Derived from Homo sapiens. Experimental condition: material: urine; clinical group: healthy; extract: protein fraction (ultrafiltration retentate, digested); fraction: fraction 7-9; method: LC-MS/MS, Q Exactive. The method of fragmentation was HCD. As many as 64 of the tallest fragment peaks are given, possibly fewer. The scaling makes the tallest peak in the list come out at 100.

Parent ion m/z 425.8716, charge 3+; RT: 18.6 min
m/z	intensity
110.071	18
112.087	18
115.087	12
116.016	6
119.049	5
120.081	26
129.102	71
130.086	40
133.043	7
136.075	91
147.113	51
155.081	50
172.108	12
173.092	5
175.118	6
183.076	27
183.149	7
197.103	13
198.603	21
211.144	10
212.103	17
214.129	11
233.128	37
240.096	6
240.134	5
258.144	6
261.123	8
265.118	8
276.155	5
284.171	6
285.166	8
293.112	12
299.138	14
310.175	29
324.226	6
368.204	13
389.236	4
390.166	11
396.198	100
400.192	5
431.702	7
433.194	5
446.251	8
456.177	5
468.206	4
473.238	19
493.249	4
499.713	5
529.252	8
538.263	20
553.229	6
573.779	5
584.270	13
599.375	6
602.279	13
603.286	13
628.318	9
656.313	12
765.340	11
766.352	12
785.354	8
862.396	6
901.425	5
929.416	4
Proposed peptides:
1. EAGRPYEYYK, 0.99
Modified residues: none
Chemical formula: C59H82N14O18
Mass error: -0.1 ppm
Protein: Ephrin-B1 (EFNB1, P98172)
Protein's organism: Homo sapiens
Order not shown by the fragments: G3-R4
Marked peaks: 112.09 [immonium R-17], 129.10 [y(1)-18], 130.09 [y(1)-17], 136.08 [immonium Y], 147.11 [y(1)], 173.09 [a(2)], 183.08 [b(2)-18], 198.60 [b(4)-18^2+], 214.13 [int(GR)], 233.13 [int(PY-28)], 240.10 [b(3)-18], 261.12 [int(PY)], 265.12 [int(YE-28)], 285.17 [int(AGR)], 293.11 [int(YE)], 310.18 [y(2)], 390.17 [int(PYE)], 396.20 [b(4)-18], 431.70 [y(6)^2+], 456.18 [int(YEY)], 473.24 [y(3)], 493.25 [b(5)-18], 529.25 [y(8)-18^2+], 538.26 [y(8)^2+], 553.23 [int(PYEY)], 573.78 [y(9)^2+], 584.27 [y(4)-18], 602.28 [y(4)], 656.31 [b(6)-18], 765.34 [y(5)], 785.35 [b(7)-18], 862.40 [y(6)]